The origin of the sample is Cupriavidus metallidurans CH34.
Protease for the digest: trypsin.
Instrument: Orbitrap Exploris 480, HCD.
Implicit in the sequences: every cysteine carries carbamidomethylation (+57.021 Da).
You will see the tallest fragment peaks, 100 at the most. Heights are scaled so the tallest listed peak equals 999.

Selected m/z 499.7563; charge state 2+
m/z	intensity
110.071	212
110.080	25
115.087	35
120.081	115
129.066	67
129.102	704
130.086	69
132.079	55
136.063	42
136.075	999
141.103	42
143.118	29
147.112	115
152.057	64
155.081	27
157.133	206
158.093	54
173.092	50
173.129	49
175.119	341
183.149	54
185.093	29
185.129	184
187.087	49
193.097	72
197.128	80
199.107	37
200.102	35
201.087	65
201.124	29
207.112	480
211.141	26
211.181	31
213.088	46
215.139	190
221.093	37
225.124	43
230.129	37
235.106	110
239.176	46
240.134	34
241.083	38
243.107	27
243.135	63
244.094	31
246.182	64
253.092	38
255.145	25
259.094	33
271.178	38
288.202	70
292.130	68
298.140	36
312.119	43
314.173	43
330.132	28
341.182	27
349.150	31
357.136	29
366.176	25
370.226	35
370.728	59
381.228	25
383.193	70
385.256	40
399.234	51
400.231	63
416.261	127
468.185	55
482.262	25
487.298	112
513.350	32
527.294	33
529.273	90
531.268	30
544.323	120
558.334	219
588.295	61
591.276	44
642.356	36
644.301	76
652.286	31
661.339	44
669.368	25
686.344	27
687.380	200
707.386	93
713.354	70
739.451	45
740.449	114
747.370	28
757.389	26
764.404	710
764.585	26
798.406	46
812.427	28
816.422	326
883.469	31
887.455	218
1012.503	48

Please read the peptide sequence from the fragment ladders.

The precursor ion at m/z 499.7563 carries charge 2+, so its neutral mass is 997.498 Da.

y ions: C-terminus first, starting mass water plus a proton (19.018):
y1 175.119: +156.101 = R
y2 288.202: +113.083 = L/I
y3 416.261: +128.059 = Q
y4 544.323: +128.062 = Q
y5 707.386: +163.063 = Y
y6 764.404: +57.018 = G
Delta mass, final y ion to intact peptide (MH+): 234.10 = a gap consistent with A + Y, or F + S, or H + P

The b-ion series, read from the N-terminus, with a start of 1.007 (one proton):
b2 235.106: +234.099 = a gap consistent with A + Y, or F + S, or H + P
b3 292.130: +57.024 = G

From these steps alone: [234.099]GYQQLR. Read L as L or I.

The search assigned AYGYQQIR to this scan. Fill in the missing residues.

AY accounts for the 234.099 gap (calc. 234.100).
Its calculated mass is 997.498 Da, and the precursor gives 997.498.

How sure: confident
Annotated peaks:
175.119	y1 +R
288.202	y2 +I
416.261	y3 +Q
544.323	y4 +Q
707.386	y5 +Y
764.404	y6 +G
235.106	b2 +AY
292.130	b3 +G
158.093	y1-17
271.178	y2-17
399.234	y3-17
527.294	y4-17
747.370	y6-17
207.112	a2
349.150	int GYQ
136.075	immonium Y